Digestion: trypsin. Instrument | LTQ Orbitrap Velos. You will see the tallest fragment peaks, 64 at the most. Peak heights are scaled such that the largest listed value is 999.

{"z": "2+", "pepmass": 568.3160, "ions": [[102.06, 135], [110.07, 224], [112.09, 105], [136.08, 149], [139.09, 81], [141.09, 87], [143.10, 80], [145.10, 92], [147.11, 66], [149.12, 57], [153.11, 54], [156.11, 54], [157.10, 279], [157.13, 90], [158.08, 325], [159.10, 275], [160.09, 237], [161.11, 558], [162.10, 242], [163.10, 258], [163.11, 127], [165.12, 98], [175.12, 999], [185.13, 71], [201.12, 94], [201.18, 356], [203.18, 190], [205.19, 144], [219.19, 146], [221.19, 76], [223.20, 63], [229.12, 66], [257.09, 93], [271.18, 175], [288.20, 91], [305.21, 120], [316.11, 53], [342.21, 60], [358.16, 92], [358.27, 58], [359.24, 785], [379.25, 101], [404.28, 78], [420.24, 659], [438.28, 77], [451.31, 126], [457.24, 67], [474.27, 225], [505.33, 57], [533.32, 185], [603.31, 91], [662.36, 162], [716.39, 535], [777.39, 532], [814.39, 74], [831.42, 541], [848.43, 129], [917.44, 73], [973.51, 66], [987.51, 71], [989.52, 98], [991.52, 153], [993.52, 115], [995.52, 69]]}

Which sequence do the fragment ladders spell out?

Precursor m/z 568.3160, charge 2+, neutral mass 1134.617 Da.

Reading the y ions from the C-terminus, with water plus a proton (19.018) as the start:
y1 175.12: +156.10 = R
y2 288.20: +113.08 = L/I
y3 359.24: +71.04 = A
y4 474.27: +115.03 = D
y5 603.31: +129.04 = E
y6 716.39: +113.08 = L/I
The whole peptide (MH+) lies 419.23 above the last y ion, matching D with the terminal +304.21

Take a proton (1.007) as the start and read the b series from the N-terminus:
b1 420.24: +419.23 = D with the terminal +304.21
b2 533.32: +113.08 = L/I
b3 662.36: +129.04 = E
b4 777.39: +115.03 = D
b5 848.43: +71.04 = A
Subtract the last b ion from the whole peptide (MH+, less water): 269.18 = possibly L/I + R

For the matched peptide, [+304.2054]-DLEDALR, the calculated mass is 1134.619 Da. Caveat: nothing in these steps tells L from I.

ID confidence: 0.99
Marked peaks:
Imm-E 102.06
Imm-R-17 112.09
internal AL-28 157.13
y1 175.12
internal AL 185.13
y2-17 271.18
y2 288.20
intact tag 305.21
internal EDA 316.11
y3-17 342.21
internal LED 358.16
y3 359.24
b1 420.24
y4-17 457.24
y4 474.27
a2 505.33
b2 533.32
y5 603.31
b3 662.36
y6 716.39
b4 777.39
b5 848.43